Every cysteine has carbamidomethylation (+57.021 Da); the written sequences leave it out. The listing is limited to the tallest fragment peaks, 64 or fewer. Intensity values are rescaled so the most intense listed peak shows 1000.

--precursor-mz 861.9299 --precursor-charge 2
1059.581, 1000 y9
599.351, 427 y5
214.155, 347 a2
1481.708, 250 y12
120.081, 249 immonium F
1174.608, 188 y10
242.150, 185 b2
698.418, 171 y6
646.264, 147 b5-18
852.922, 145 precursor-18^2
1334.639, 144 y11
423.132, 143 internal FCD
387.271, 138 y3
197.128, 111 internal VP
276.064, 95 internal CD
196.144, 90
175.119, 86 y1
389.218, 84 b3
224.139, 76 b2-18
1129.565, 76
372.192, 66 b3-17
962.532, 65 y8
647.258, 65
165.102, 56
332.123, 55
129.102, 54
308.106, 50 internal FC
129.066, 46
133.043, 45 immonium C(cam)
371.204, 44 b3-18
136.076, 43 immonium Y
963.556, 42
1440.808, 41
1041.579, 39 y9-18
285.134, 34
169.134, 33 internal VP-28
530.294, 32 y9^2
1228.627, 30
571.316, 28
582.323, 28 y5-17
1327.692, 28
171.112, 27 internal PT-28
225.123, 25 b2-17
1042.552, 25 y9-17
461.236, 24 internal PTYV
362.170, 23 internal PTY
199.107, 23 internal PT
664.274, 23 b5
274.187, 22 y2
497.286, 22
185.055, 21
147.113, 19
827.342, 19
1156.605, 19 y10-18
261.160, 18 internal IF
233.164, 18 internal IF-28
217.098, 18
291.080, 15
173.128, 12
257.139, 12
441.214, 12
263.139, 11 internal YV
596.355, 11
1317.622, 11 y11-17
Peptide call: QIFCDPTYVPDLVR, probability 99%
Modifications: only the fixed ones
Calculated monoisotopic mass: 1721.8447 Da
Precursor mass error: +0.3 ppm
Explained intensity: 85%
Backbone bonds with an ion: 10 of 13
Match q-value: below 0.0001

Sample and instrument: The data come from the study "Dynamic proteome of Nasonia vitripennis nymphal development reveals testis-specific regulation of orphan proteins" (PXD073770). This sample is of Nasonia vitripennis origin. Protease: trypsin. The instrument was Q Exactive HF.